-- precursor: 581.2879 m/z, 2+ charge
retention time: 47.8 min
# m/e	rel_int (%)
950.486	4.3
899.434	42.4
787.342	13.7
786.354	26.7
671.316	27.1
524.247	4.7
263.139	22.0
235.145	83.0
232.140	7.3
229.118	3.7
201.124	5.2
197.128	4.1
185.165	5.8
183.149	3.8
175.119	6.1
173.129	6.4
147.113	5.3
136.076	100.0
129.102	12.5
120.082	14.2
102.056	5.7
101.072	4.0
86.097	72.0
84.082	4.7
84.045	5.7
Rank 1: YVIDFYEGR - very strong, 99%
Mods: none | Chemical formula: C55H76N12O16 | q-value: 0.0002 | Protein match: Probable holocytochrome-c-type synthase (cchl, Q552W5) | Species: Dictyostelium discoideum | Precursor neutral mass: 1160.561 Da
Peak assignments: imm E-H2O (84.045); imm L/I (86.097); imm E (102.056); imm F (120.082); imm Y (136.076); y1 (175.119); ID-CO internal (201.124); ID internal (229.118); y2 (232.140); a2 (235.145); b2 (263.139); y4 (524.247); y5 (671.316); y7 (899.434)

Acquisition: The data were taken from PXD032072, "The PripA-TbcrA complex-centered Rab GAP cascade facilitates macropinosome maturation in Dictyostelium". The sample under study is from Dictyostelium discoideum. The digestion used trypsin. Mass spectrometer Q Exactive, fragmentation HCD.